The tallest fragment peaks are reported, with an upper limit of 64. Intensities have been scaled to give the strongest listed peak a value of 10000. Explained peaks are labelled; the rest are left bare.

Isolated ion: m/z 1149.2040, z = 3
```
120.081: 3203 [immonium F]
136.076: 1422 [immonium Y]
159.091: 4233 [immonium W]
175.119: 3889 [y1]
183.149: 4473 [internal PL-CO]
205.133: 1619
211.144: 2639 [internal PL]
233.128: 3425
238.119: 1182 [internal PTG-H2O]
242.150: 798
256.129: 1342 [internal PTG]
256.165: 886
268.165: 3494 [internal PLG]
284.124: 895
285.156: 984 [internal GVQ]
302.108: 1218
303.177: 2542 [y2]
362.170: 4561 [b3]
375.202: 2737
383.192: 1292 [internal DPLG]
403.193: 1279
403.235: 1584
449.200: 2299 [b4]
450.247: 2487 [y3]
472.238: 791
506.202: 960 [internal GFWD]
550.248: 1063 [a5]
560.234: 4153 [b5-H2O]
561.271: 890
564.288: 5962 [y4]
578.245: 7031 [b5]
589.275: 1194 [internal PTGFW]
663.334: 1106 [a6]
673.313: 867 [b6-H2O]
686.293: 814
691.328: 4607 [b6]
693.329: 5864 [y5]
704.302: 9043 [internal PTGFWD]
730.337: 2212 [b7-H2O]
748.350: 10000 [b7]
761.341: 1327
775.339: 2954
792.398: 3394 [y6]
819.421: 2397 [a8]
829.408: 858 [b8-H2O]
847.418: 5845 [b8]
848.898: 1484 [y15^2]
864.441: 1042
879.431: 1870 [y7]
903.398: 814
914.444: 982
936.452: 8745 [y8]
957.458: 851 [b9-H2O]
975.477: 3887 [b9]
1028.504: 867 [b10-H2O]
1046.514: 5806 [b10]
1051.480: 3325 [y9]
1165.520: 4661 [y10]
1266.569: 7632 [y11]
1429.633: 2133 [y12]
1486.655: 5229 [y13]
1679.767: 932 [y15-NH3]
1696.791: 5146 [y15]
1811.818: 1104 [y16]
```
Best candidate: AFE(me)SELGVQAPTGFWDPLGYTNDGSVENFQR
ID confidence: 0.60
Other candidates: other [0.40]
Measured neutral mass: 3444.590 Da

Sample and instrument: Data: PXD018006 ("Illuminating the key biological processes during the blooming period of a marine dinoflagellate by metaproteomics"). The origin of the sample is Prorocentrum donghaiense. Metaproteomic comparison of field-collected cells of the bloom-forming marine dinoflagellate Prorocentrum donghaiense at non-bloom, mid-bloom and late-bloom stages, asking how high biomass growth is sustained under low CO2 and inorganic nutrients. The deposited runs appear to be high-pH fractions of peptide samples. Proteins were digested with trypsin. These are HCD spectra acquired on Q Exactive HF.